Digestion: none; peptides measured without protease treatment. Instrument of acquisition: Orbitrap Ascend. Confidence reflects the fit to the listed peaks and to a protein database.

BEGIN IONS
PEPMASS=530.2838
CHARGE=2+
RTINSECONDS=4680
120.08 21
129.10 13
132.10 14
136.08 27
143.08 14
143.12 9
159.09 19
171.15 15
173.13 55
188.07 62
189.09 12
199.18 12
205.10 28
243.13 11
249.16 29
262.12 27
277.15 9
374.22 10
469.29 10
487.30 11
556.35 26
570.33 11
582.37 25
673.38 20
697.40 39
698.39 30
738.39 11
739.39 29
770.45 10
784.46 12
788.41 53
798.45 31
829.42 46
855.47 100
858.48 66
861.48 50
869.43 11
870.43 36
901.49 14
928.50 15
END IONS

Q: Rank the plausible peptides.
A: RLQALDTGW
P(correct): 99%

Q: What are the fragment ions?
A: {"b8": 855.47, "b6": 697.40, "b7": 798.45, "y1": 205.10, "y2": 262.12, "b5": 582.37, "Imm-W": 159.09, "a7": 770.45, "b4": 469.29}

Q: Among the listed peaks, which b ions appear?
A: b4, b5, b6, b7 and b8.

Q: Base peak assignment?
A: That peak, m/z 855.47, is b8: the first 8 residues (RLQALDTG), charge 1+.

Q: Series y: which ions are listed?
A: y1 and y2.

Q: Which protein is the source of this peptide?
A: Spectrin beta chain, non-erythrocytic 1 (SPTBN1, Q01082), residues 1143 to 1151.